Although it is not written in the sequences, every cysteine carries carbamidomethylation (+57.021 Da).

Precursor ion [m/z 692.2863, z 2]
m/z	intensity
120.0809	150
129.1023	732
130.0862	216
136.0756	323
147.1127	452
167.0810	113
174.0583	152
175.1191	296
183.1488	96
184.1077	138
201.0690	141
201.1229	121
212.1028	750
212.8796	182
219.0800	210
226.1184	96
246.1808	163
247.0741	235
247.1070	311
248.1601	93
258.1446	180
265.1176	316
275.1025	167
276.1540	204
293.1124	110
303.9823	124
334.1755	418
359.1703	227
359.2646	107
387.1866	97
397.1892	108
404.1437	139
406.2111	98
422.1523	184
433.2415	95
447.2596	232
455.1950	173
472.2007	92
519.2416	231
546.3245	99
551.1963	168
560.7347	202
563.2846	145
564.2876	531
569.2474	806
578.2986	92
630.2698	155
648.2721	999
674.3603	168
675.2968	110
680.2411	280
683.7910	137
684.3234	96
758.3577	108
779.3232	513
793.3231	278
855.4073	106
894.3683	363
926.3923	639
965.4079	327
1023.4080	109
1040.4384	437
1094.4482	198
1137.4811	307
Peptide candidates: {"MDPNFMENEEK": "99%"}
Modifications: none | Chemical formula: C57H86N14O22S2 | Explained intensity: 45% | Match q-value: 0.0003 | Protein match: Pre-mRNA-splicing factor CWC22 homolog (CWC22, Q9HCG8) | Residues: 387-397 | Organism: Homo sapiens | Order not fixed by the main ion series: M1-D2, M6-E7, N8-E9
Peak assignments:
y1 147.1127
y2 276.1540
y4 519.2416
y6 779.3232
y7 926.3923
y8 1040.4384
y9 1137.4811
y9 2+ 569.2474
b2 247.0741
y1-H2O 129.1023
y1-NH3 130.0862
y2-H2O 258.1446
y3-H2O 387.1866
y5-H2O 630.2698
y8-NH3 1023.4080
y9-NH3 2+ 560.7347
a2 219.0800
int PN-CO 184.1077
int PN 212.1028
int PNF 359.1703
F immonium 120.0809

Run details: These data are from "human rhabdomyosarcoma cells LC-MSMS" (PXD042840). Material from Homo sapiens was analysed. Sample conditions: strain: RD cell line; EV-A71 strain H; material: cells; medium: DMEM with 2% FBS; treatment: EV-A71 infection + Pien Tze Huang; dose: 20 µg/mL Pien Tze Huang; MOI 0.01; time: 24 h. Cleavage enzyme: trypsin. Spectra were recorded on Q Exactive HF using HCD fragmentation.